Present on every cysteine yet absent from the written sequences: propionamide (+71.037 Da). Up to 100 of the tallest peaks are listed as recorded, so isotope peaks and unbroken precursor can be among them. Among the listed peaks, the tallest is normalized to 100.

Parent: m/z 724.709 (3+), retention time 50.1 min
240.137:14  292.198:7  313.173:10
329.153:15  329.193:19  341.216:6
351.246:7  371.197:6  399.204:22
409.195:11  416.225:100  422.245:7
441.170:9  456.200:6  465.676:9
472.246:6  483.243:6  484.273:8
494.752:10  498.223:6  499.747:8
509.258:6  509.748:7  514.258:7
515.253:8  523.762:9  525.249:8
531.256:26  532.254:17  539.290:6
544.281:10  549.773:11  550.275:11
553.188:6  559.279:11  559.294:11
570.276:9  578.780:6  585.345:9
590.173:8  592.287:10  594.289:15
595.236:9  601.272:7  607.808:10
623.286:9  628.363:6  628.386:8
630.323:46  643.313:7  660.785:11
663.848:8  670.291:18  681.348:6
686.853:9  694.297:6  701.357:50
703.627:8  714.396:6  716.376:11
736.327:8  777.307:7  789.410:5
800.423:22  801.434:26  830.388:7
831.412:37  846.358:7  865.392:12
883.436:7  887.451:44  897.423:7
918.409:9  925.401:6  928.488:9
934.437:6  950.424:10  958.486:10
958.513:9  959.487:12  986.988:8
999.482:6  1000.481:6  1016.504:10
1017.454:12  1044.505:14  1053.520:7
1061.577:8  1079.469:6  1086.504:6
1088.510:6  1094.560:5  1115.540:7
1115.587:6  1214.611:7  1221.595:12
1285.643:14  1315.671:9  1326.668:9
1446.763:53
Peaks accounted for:
mz,ion
416.225,y4
531.256,y5
630.323,y6
701.357,y7
800.423,y8
887.451,y9
958.486,y10
1044.505,b11
1115.540,b12
1214.611,b13
607.808,b13^2
1285.643,b14
686.853,b15^2
999.482,b22^2
399.204,y4-17
1016.504,a11
959.487,y10 iso1
Proposed peptide: VVGTTFHGTGSAVASVAVDPSGR
Conf.: 99%
Could also be: nothing close
Elemental formula: C93H150N28O32
Theoretical neutral mass: 2171.0971 Da
Intensity explained: 34%
Protein's organism: Homo sapiens
Order not shown by the fragments: V1-S11, P20-G22

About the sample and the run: Organism(s): Homo sapiens. Recorded for this sample: material: cerebral cortex; clinical group: chronic traumatic encephalopathy; extract: sarkosyl-insoluble fraction. The protease here was trypsin. Source instrument: timsTOF Pro.